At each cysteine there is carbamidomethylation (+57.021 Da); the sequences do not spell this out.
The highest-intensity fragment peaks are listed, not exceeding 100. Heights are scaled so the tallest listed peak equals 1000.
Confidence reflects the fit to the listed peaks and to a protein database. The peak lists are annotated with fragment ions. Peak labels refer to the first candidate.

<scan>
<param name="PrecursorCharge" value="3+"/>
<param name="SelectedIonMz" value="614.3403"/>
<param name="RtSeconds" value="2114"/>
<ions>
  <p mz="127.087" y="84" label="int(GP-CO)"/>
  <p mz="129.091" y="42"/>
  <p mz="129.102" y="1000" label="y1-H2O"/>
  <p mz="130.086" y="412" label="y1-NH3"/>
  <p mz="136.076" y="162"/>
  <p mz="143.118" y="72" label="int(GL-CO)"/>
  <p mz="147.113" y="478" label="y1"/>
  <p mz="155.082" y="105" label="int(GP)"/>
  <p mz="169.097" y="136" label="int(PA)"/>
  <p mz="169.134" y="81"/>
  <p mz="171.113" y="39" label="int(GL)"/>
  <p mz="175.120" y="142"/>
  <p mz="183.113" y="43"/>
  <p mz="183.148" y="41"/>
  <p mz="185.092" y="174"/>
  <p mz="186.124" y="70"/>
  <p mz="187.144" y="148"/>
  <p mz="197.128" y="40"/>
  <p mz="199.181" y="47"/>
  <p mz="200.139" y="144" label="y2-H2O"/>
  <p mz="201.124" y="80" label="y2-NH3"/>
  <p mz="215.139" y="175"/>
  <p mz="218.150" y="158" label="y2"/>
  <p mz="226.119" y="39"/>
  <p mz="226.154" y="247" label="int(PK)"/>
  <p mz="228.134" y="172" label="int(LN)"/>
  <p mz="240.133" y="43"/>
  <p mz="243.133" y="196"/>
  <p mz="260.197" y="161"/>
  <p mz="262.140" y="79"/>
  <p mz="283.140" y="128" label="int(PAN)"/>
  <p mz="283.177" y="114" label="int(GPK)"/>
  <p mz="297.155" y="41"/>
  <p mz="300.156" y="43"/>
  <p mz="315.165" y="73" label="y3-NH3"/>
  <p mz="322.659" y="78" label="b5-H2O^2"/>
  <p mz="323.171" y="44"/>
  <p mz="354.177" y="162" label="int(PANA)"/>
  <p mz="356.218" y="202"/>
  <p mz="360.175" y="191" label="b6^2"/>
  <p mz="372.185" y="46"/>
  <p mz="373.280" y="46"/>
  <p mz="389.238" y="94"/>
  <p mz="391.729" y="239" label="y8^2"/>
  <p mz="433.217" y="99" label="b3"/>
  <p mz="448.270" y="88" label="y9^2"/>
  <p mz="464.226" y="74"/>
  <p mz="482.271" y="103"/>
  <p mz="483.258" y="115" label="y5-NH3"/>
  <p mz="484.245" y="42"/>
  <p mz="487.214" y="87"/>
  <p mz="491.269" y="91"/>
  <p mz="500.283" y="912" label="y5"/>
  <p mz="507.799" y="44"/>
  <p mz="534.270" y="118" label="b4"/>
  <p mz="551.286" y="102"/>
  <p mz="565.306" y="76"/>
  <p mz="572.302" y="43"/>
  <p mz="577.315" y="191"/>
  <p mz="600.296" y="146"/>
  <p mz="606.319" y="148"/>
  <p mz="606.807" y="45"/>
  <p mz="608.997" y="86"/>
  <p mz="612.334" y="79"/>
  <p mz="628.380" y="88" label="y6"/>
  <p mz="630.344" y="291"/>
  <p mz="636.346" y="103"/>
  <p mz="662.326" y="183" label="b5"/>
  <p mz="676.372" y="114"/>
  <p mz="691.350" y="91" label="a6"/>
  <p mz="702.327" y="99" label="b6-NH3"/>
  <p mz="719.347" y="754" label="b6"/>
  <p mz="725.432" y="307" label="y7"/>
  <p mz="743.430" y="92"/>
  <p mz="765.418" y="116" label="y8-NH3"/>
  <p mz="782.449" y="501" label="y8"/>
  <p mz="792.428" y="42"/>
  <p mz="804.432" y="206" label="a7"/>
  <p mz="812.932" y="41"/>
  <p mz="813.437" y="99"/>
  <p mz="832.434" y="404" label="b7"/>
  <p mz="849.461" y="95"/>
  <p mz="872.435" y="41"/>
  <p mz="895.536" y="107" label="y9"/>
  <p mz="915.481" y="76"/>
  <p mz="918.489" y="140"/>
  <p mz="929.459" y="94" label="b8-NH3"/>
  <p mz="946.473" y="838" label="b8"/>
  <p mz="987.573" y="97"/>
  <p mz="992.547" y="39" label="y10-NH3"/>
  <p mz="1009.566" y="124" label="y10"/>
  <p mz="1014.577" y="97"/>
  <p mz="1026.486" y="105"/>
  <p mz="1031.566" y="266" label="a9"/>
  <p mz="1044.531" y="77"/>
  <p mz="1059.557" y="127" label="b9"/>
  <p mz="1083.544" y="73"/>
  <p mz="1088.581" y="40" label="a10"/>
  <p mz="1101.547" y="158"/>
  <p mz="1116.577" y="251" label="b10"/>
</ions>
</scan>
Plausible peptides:
1. RFETQGLNIGPKPANAK (almost certain, 99%)
Calculated monoisotopic mass: 1839.9955 Da; Mass error: +1.9 ppm; Bonds covered: 12 of 16; Order not fixed by the main ion series: R1-E3, P13-N15

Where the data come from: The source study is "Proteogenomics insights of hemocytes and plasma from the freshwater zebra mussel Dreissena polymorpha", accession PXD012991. The analysed material came from Dreissena polymorpha. The digestion used trypsin. Data acquired on Q Exactive.